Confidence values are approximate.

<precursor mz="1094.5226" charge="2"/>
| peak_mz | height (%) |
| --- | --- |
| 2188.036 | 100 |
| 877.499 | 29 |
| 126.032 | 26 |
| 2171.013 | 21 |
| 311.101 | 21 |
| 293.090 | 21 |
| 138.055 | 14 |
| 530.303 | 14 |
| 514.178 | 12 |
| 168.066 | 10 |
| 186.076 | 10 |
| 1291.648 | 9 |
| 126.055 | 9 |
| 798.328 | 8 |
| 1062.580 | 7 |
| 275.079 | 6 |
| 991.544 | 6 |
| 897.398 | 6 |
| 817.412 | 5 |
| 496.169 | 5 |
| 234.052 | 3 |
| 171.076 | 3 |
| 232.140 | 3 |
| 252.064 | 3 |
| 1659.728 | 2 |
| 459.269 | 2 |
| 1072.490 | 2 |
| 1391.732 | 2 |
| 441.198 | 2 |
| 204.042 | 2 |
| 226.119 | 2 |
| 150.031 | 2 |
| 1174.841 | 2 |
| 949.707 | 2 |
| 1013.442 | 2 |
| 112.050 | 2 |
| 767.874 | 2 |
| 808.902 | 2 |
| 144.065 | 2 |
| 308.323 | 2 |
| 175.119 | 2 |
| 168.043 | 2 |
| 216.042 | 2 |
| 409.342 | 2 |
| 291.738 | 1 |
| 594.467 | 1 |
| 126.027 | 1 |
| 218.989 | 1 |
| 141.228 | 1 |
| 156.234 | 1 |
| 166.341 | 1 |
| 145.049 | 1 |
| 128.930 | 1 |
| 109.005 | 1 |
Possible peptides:
1. (-17.03)-QTEVDNQVNDANPHIANIGR - 0.99
Formula: C90H142N30O34; Calculated mass: 2187.0305 Da; Error: +0.1 ppm; Bond coverage: 10 of 19; Order taken from the database: Q1-V4, D5-Q7, N9-D10, P13-I15, N17-I18
Assignments:
175.119  y1
232.140  y2
441.198  b4
459.269  y4
530.303  y5
798.328  b7
877.499  y8
897.398  b8
991.544  y9
1062.580  y10
1291.648  y12
2188.036  precursor

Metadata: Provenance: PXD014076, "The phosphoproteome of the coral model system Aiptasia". The sample was sourced from Exaiptasia diaphana. Conditions of this sample: material: whole anemones; extract: TiO2 phosphopeptide enrichment after high pH fractionation. Enzymatic digestion was performed using trypsin. Multiply charged fragments may be listed at their singly charged m/z, since the data were charge-deconvoluted.